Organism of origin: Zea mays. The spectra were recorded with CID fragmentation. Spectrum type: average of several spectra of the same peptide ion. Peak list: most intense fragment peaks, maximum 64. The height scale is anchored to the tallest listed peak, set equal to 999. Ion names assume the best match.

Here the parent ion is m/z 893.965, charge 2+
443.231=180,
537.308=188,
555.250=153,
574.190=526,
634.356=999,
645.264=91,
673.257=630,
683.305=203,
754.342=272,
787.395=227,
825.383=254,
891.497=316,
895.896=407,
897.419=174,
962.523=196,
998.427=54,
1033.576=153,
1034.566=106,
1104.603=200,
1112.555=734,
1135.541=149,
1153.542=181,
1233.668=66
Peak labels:
mz,ion
537.31,y5
634.36,y6
891.50,y9
962.52,y10
1033.58,y11
1104.60,y12
555.25,b5
683.31,b6
754.34,b7
825.38,b8
1153.54,b12
1135.54,b12-H2O
1034.57,y11 13C
Best match: APWEAQAAAGSLPPPPAR
Reliability: 90%
Theoretical neutral mass: 1785.9162 Da
Matched intensity: 52%
Cleavages seen: 7 of 17
Order not shown by the fragments: A1-A5, G10-L12, P14-R18